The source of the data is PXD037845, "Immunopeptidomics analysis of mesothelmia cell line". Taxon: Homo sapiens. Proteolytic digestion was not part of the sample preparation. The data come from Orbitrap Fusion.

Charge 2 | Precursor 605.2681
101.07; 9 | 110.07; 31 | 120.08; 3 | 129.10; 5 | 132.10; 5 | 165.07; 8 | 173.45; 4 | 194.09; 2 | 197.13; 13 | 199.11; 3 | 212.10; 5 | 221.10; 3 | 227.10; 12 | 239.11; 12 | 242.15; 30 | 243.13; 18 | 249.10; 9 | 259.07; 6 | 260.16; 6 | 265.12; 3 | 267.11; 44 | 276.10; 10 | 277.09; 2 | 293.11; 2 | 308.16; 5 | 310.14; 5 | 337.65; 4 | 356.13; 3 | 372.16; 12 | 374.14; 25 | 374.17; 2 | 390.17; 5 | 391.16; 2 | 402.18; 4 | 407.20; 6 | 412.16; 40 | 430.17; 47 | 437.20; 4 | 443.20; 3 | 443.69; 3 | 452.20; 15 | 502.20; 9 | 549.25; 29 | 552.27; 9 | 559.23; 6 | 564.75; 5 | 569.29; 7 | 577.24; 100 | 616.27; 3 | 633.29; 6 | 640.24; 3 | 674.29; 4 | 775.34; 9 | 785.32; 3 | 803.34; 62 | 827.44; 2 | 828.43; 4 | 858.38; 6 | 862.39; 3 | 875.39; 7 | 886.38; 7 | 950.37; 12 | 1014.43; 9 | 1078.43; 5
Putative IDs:
- HEYFPEM[Oxidation]QI | 0.99
PTMs: oxidation on M7
Molecular formula: C55H76N12O17S
Precursor mass error: +3.7 ppm
Explained intensity: 83%
Cleavages seen: 7 of 8
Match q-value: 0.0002
Source protein: 3-hydroxy-3-methylglutaryl-coenzyme A reductase (HMGCR, P04035)
Position in protein: 672-680
Protein's organism: Homo sapiens
Neutral mass: 1208.522 Da
Ion assignments: [(101.07, "Q immonium"), (110.07, "H immonium"), (120.08, "F immonium"), (132.10, "y1"), (199.11, "int. PE-CO"), (227.10, "int. PE"), (239.11, "a2"), (242.15, "y2-H2O"), (243.13, "y2-NH3"), (249.10, "b2-H2O"), (259.07, "int. EM[Oxidation]-H2O"), (260.16, "y2"), (265.12, "int. EY-CO"), (267.11, "b2"), (276.10, "int. M[Oxidation]Q"), (277.09, "int. EM[Oxidation]"), (293.11, "int. EY"), (337.65, "b5++"), (356.13, "int. PEM[Oxidation]-H2O"), (374.14, "int. PEM[Oxidation]"), (374.17, "int. FPE"), (390.17, "y3-NH3"), (402.18, "b6++"), (407.20, "y3"), (412.16, "b3-H2O"), (430.17, "b3"), (502.20, "int. PEM[Oxidation]Q"), (549.25, "a4"), (559.23, "b4-H2O"), (569.29, "y5-CH4SO"), (577.24, "b4"), (616.27, "y5-NH3"), (633.29, "y5"), (674.29, "b5"), (775.34, "a6"), (785.32, "b6-H2O"), (803.34, "b6"), (886.38, "b7-CH4SO"), (950.37, "b7"), (1014.43, "b8-CH4SO"), (1078.43, "b8")]